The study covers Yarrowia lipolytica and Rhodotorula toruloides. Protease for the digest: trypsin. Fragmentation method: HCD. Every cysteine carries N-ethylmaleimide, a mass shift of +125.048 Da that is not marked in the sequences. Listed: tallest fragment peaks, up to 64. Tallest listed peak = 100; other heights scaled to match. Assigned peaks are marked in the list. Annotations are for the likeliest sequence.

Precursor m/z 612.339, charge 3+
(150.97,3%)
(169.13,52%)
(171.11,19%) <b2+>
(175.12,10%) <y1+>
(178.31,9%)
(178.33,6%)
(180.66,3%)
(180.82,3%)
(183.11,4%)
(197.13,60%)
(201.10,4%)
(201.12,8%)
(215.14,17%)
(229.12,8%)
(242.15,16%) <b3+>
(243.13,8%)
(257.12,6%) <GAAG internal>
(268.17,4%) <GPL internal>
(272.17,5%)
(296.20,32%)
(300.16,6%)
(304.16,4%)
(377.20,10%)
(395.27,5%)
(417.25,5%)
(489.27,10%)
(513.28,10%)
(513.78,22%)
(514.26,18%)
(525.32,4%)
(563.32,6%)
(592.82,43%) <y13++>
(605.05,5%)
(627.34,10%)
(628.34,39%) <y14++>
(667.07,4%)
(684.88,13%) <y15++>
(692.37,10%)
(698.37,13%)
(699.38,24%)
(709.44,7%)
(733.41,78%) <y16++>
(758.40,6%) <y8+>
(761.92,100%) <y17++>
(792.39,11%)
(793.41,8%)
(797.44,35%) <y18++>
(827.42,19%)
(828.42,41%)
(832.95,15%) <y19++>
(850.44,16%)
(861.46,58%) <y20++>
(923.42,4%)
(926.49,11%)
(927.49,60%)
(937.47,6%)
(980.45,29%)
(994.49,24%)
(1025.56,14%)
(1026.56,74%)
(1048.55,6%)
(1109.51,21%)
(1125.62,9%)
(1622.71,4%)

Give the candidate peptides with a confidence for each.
{"IGAAGPLAGGGVRPVGGMAAR": "confident, 99%"}
Probable second peptide in the scan: LDGSGTFQLER (2+), giving 229.12 = b2+ | 304.16 = y2+ | 692.37 = y5+ | 850.44 = y7+ | 937.47 = y8+ | 994.49 = y9+